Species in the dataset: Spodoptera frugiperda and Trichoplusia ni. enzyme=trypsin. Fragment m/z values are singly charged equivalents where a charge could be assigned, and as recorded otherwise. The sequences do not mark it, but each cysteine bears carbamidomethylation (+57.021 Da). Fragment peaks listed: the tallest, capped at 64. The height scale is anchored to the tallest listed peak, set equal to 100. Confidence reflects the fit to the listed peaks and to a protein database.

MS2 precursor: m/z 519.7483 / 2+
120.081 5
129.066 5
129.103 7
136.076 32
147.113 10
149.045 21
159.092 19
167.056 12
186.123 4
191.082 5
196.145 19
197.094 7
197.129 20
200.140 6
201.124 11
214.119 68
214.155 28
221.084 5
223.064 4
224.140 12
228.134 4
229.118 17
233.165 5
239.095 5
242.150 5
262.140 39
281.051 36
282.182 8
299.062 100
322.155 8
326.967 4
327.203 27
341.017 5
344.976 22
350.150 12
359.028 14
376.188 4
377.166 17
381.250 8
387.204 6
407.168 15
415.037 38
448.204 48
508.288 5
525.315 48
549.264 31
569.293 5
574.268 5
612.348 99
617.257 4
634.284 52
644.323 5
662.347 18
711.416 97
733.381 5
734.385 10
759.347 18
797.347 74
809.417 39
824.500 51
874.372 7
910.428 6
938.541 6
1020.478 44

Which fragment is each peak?
147.11 y1 +K, 262.14 y2 +D, 377.17 y3 +D, 448.20 y4 +A, 634.28 y5 +W, 797.35 y6 +Y, 910.43 y7 +I, 242.15 b2 +QI, 129.10 y1-H2O, 617.26 y5-NH3, 224.14 b2-H2O, 387.20 b3-H2O, 574.27 b4-NH3, 644.32 b5-H2O, 759.35 b6-H2O, 874.37 b7-H2O, 214.16 a2, 136.08 Imm-Y, 159.09 Imm-W

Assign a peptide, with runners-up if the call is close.
QIYWADDK
Match probability: 0.99